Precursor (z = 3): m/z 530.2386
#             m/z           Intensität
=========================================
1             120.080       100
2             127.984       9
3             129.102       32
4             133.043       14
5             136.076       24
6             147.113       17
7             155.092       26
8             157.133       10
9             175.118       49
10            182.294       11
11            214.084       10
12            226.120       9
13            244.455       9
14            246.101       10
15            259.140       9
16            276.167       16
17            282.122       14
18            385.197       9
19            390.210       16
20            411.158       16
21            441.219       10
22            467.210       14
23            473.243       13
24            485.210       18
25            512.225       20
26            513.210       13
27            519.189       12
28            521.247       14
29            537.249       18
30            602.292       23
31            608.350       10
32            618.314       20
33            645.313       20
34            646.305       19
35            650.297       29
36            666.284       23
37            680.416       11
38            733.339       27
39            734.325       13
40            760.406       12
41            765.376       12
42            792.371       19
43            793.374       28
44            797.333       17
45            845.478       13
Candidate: NNRPYFM[+15.9949]EMNTR (prob. 60%); alternatively NNRPYFMEM[+15.9949]NTR (prob. 40%)
These differ only in where the modification sits.
Source protein: Biotin carboxylase (lpg2664, Q5ZS55); Species: Legionella pneumophila; Precursor neutral mass: 1587.694 Da
What each peak is, assuming the first: 120.080 = imm. F | 136.076 = imm. Y | 175.118 = y1 | 259.140 = y2-NH3 | 276.167 = y2 | 385.197 = b3 | 390.210 = y3 | 521.247 = y4 | 645.313 = b5 | 650.297 = y5 | 792.371 = b6 | 797.333 = y6

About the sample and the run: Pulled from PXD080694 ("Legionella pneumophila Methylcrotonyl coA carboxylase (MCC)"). Species in the dataset: Legionella pneumophila subsp. pneumophila and Legionella pneumophila subsp. pneumophila str. Philadelphia 1. Sample conditions: strain: Philadelphia 1 (ATCC 33152); extract: StrepXT affinity purification, SDS-PAGE gel band. Protease: trypsin. The mass spectrometer used for acquisition was Orbitrap Exploris 240.